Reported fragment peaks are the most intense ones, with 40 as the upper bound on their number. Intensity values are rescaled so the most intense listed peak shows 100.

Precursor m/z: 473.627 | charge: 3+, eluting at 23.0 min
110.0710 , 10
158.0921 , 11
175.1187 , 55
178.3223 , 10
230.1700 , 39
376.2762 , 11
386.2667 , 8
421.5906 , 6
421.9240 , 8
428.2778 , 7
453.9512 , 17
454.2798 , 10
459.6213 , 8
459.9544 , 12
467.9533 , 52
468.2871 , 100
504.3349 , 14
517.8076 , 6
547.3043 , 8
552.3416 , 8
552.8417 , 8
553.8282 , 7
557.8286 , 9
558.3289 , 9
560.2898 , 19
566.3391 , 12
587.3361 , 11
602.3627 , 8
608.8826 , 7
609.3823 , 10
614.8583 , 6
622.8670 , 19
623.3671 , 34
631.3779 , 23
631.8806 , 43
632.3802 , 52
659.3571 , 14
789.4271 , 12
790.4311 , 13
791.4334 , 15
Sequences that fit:
1) (+229.16)-RK(+229.16)EMQLR	95%
Elemental formula: C55[13C]8H113N17[15N]2O15S | Explained intensity: 29% | Cleavages seen: 4 of 6 | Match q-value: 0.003 | Taxon: Homo sapiens | Neutral mass: 1417.859 Da | Residues whose order the peaks leave open: K2-E3, M4-Q5
Assignments:
110.0710 , 10 <?>
158.0921 , 11 <y1-17>
175.1187 , 55 <y1>
178.3223 , 10 <?>
230.1700 , 39 <intact tag>
376.2762 , 11 <?>
386.2667 , 8 <b1>
421.5906 , 6 <?>
421.9240 , 8 <?>
428.2778 , 7 <b3-17^2+>
453.9512 , 17 <?>
454.2798 , 10 <?>
459.6213 , 8 <?>
459.9544 , 12 <?>
467.9533 , 52 <p-17^3+>
468.2871 , 100 <?>
504.3349 , 14 <?>
517.8076 , 6 <?>
547.3043 , 8 <y4>
552.3416 , 8 <?>
552.8417 , 8 <?>
553.8282 , 7 <?>
557.8286 , 9 <b5-17^2+>
558.3289 , 9 <b5-17^2+ iso1>
560.2898 , 19 <?>
566.3391 , 12 <b5^2+>
587.3361 , 11 <?>
602.3627 , 8 <?>
608.8826 , 7 <?>
609.3823 , 10 <?>
614.8583 , 6 <?>
622.8670 , 19 <?>
623.3671 , 34 <?>
631.3779 , 23 <?>
631.8806 , 43 <?>
632.3802 , 52 <?>
659.3571 , 14 <?>
789.4271 , 12 <?>
790.4311 , 13 <?>
791.4334 , 15 <?>

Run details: The sample originates from Homo sapiens. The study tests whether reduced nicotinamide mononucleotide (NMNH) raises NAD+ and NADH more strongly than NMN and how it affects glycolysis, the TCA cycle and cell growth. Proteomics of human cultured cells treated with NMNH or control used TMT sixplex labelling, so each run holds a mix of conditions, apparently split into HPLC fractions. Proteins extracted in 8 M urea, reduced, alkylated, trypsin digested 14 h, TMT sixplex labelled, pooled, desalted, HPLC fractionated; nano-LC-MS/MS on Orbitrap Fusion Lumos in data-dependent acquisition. Experimental condition: material: cultured cells. Protein cleavage by trypsin. MS/MS on Orbitrap Fusion Lumos, fragmentation by HCD.